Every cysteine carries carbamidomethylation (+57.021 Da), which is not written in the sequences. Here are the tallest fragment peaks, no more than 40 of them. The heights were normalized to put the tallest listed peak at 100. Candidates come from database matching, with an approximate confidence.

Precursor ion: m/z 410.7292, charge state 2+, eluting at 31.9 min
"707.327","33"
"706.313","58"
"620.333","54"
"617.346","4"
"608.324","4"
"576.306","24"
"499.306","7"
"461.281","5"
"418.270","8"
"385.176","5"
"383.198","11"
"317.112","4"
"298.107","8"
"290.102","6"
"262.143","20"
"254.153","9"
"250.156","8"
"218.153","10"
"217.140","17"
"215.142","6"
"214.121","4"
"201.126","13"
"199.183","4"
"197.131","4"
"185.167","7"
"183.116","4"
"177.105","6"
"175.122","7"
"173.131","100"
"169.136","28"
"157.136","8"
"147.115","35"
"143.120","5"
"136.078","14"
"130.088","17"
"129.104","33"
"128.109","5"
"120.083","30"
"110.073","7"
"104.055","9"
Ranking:
1) SISN(deam)SLAK (almost certain)
Calculated mass: 819.4338 Da; Precursor mass error: +12.2 ppm; Share of listed intensity explained: 45%; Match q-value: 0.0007; Protein match: Threonine--tRNA ligase (thrS, A0A2R7ZZW9); Position in protein: 28-35
Annotation:
147.115 → y1
218.153 → y2
418.270 → y4
620.333 → y6
201.126 → b2
129.104 → y1-H2O
130.088 → y1-NH3
183.116 → b2-H2O
385.176 → b4-H2O
173.131 → a2
290.102 → internal-SN(deam)S

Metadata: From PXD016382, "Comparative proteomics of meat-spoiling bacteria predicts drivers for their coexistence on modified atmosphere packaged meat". Experimental condition: material: bacterial cells; medium: meat simulation medium; time: exponential growth phase. Protein digestion was performed with trypsin. Instrument: Q Exactive HF-X; fragmentation: HCD.